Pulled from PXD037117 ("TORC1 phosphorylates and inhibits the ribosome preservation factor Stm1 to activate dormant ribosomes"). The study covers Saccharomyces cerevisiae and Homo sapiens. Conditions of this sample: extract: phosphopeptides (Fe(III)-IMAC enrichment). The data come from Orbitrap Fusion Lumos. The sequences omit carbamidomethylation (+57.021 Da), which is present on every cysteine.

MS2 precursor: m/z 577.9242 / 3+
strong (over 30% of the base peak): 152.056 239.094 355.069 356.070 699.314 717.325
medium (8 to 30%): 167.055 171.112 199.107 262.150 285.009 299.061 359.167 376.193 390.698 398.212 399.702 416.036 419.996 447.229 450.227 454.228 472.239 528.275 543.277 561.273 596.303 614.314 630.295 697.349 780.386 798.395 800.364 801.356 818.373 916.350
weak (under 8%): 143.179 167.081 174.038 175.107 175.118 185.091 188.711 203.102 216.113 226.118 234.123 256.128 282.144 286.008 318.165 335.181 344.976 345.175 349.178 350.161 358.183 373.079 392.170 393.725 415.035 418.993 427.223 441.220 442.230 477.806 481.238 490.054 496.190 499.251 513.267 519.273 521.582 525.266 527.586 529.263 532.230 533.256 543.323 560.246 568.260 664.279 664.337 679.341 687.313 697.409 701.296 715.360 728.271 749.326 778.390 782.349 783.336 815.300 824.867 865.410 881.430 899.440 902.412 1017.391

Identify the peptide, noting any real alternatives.
TPTTAAATTTSS[Phospho]NANSR
Estimated probability: 99%

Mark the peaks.
171.112 -> a(2), 175.118 -> y(1), 199.107 -> b(2), 262.150 -> y(2), 282.144 -> b(3)-H2O, 345.175 -> TTAA internal, 358.183 -> y(3)-H2O, 359.167 -> y(3)-NH3, 376.193 -> y(3), 442.230 -> PTTAA internal, 447.229 -> y(4), 454.228 -> b(5)-H2O, 472.239 -> b(5), 513.267 -> PTTAAA internal, 525.266 -> b(6)-H2O, 543.277 -> b(6), 561.273 -> y(5), 596.303 -> b(7)-H2O, 614.314 -> b(7), 630.295 -> y(6)-H3PO4, 697.349 -> b(8)-H2O, 715.360 -> b(8), 717.325 -> y(7)-H3PO4, 728.271 -> y(6), 798.395 -> b(9)-H2O, 815.300 -> y(7), 818.373 -> y(8)-H3PO4, 899.440 -> b(10)-H2O, 916.350 -> y(8), 1017.391 -> y(9)

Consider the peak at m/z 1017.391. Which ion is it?
m/z 1017.391 = y(9); the last 9 residues (TTSSNANSR), charge 1+.

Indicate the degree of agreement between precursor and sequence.
Error in ppm: +2.0 (calculated m/z 577.9230).